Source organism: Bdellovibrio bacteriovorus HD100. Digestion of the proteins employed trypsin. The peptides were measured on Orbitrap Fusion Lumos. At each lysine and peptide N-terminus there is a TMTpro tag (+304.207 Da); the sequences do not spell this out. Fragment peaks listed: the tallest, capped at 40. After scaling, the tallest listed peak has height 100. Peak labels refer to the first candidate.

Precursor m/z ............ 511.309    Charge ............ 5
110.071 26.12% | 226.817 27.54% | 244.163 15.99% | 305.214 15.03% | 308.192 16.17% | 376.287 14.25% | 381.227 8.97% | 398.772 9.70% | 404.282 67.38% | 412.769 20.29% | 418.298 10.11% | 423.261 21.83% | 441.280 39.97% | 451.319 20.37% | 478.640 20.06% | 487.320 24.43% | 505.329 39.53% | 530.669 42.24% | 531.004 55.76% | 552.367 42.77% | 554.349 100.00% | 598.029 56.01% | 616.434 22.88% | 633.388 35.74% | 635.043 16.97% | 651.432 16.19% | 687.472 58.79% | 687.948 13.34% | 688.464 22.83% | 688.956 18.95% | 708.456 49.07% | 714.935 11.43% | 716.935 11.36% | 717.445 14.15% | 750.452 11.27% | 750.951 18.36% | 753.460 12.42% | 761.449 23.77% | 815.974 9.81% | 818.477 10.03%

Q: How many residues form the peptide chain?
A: 15 residues long.

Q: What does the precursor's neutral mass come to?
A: M = (m/z − 1.00728) × 5 = 2551.509 Da.

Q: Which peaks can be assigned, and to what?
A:
* 451.319 = y1 +K
* 478.640 = y7+++
* 530.669 = y9+++ +GV
* 554.349 = y10+++ +A
* 598.029 = y11+++ +M
* 404.282 = b1 +V
* 505.329 = b2 +T
* 633.388 = b3 +Q
* 761.449 = b4 +Q
* 708.456 = y7-H2O++
* 487.320 = b2-H2O
* 376.287 = a1
* 305.214 = cleaved tag
* 531.004 = y9+++ M+1

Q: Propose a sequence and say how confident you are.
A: VTQQMAGVAEKPRPK (near certain, 99%)

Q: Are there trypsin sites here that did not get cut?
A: It has none.

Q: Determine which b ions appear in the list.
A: b1, b2, b3 and b4.

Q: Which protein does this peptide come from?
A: Transcription termination/antitermination protein NusG (nusG, Q6MJ02), residues 107 to 121.

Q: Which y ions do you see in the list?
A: y1, y7, y9, y10 and y11.